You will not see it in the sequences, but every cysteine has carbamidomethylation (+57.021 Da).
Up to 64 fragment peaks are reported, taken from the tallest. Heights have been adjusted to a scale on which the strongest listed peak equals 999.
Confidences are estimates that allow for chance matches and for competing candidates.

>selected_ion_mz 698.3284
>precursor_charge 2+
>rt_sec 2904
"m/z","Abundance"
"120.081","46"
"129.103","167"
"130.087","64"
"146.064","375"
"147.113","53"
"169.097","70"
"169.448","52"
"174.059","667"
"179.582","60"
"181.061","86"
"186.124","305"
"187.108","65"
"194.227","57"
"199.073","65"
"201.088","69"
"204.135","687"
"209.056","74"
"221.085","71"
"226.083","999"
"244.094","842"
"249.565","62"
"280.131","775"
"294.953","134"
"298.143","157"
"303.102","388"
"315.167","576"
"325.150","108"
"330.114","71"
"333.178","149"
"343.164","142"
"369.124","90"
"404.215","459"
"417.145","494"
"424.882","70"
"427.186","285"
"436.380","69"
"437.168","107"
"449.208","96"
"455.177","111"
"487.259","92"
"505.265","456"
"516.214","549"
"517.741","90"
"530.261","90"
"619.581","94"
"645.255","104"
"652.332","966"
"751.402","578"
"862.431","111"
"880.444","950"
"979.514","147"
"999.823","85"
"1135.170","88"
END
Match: [Acetyl]-MENVEVFTAEGK - 99%
Formula: C60H94N14O22S
Theoretical neutral mass: 1394.6388 Da
Mass error: +2.5 ppm
Intensity explained: 78%
Species: Homo sapiens
Order taken from the database: none
Assignments: 226.083: internal-EN-18 | 652.332: y6 | 880.444: y8 | 244.094: internal-EN | 204.135: y2 | 174.059: b1 | 751.402: y7 | 315.167: y3-18 | 516.214: b4 | 417.145: b3 | 404.215: y4 | 505.265: y5 | 303.102: b2 | 146.064: a1 | 186.124: y2-18 | 129.103: y1-18 | 333.178: y3 | 979.514: y9 | 343.164: internal-ENV | 862.431: y8-18 | 325.150: internal-ENV-18 | 645.255: b5 | 449.208: internal-FTAE | 201.088: internal-AE | 187.108: y2-17 | 130.087: y1-17 | 147.113: y1 | 120.081: immonium F

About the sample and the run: The sample comes from Homo sapiens. Digestion protease: trypsin. The peptide ions were fragmented by HCD.